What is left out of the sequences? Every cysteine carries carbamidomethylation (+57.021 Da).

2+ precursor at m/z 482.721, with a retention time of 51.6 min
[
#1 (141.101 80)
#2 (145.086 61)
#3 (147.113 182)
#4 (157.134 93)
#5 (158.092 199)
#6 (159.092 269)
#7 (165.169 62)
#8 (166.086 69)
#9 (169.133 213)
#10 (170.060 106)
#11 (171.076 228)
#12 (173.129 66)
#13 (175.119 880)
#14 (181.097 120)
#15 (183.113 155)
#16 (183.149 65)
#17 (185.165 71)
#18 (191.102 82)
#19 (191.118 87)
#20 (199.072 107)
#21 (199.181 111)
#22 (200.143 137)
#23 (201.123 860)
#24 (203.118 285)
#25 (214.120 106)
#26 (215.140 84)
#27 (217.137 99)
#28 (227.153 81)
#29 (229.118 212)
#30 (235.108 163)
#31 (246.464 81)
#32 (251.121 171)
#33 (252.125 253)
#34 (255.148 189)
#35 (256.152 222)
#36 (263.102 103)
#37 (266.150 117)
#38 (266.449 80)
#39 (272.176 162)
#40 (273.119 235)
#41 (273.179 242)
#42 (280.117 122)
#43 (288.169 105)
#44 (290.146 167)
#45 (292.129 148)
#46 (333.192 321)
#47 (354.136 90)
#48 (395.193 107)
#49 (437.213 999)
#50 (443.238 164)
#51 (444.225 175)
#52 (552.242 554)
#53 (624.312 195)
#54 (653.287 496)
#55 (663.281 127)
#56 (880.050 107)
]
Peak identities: 175.119 [y1 +R]; 290.146 [y2 +D]; 437.213 [y3 +F]; 552.242 [y4 +D]; 653.287 [y5 +T]; 199.072 [b2 +(pyro)-QS]; 158.092 [y1-NH3]; 273.119 [y2-NH3]; 395.193 [b4-H2O]; 171.076 [a2]
Possible sequences: {"(pyro)-QSLTDFDR": "99%"}
Modified residues: cyclisation to pyroglutamate on the N-terminus; Elemental formula: C41H61N11O16; Calculated monoisotopic mass: 963.4298 Da; Matched intensity: 36%; Backbone bonds with an ion: 6 of 7; Taxon: Madurella mycetomatis; Precursor neutral mass: 963.427 Da

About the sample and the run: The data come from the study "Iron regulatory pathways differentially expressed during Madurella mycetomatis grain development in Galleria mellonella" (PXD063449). Sample origin: Madurella mycetomatis. Sample details: strain: MM55; material: mycelia; treatment: iron limitation; time: 7 days; medium: iron-deplete yeast nitrogen base with glucose and glutamine, pH 6.5; extract: SDS lysate, FASP tryptic digest. The protease here was trypsin. Fragmentation: HCD; instrument: Q Exactive.